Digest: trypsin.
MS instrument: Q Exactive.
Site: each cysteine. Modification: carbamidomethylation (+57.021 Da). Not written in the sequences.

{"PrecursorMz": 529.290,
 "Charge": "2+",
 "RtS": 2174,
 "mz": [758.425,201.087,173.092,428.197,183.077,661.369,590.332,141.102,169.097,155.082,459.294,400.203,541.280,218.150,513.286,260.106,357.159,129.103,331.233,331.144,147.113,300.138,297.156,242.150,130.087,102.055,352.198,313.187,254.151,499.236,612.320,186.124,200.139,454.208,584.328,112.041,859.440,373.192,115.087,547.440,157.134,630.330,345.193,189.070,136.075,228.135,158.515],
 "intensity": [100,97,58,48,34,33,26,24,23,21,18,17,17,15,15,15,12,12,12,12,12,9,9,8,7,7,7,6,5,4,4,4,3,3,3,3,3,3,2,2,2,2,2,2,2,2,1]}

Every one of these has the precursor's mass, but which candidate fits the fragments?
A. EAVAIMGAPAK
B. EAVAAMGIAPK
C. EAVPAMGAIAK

Candidate C.

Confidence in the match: 0.99
Peak assignments:
* 102.06 = a1
* 129.10 = y1-H2O
* 130.09 = y1-NH3
* 141.10 = int. PA-CO
* 147.11 = y1
* 169.10 = int. PA
* 173.09 = a2
* 183.08 = b2-H2O
* 189.07 = int. MG
* 200.14 = y2-H2O
* 201.09 = b2
* 218.15 = y2
* 242.15 = int. GAI
* 260.11 = int. AMG
* 300.14 = int. PAM
* 313.19 = int. GAIA
* 331.14 = int. AMGA
* 331.23 = y3
* 357.16 = int. PAMG
* 373.19 = int. MGAI
* 428.20 = int. PAMGA
* 459.29 = y5
* 541.28 = int. PAMGAI
* 590.33 = y6
* 661.37 = y7
* 758.43 = y8